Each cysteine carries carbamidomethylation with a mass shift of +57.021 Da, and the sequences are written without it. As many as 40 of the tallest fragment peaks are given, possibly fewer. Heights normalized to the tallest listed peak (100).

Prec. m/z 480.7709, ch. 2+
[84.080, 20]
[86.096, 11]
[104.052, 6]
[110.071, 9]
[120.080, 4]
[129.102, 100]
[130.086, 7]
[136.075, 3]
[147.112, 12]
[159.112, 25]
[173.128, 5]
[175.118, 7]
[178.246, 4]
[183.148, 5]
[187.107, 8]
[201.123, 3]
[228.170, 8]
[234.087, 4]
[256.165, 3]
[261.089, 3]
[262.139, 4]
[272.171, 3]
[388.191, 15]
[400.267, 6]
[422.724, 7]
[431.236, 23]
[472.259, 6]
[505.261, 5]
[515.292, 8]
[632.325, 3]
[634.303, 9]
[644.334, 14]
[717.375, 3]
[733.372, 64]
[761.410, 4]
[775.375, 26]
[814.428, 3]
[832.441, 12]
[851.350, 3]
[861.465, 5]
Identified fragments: immonium K-NH3 at 84.08, immonium L/I at 86.10, y1-H2O at 129.10, y1-NH3 at 130.09, y1 at 147.11, b2 at 228.17, y2 at 262.14, precursor-NH3(2+) at 472.26, y5 at 632.33, y6 at 733.37, b7 at 814.43, y7 at 832.44
Plausible peptides:
- KVTEQIDK | 99%
Chemical formula: C41H73N11O15
Theoretical neutral mass: 959.5288 Da
Precursor error: -1.6 ppm
Cleavages seen: 5 of 7
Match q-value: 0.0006
Order not shown by the fragments: E4-I6
Looks chimeric with: SVMEDKPR [z=2] - y1 at 175.12, b2 at 187.11, y2 at 272.17, y3 at 400.27, y4 at 515.29, y5 at 644.33, y6 at 775.38

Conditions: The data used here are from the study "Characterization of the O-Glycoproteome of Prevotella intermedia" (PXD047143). The sample originates from Prevotella intermedia ATCC 25611 = DSM 20706. The sample: strain: ATCC 25611. Cleavage enzyme: trypsin. Measured on Orbitrap Fusion Lumos.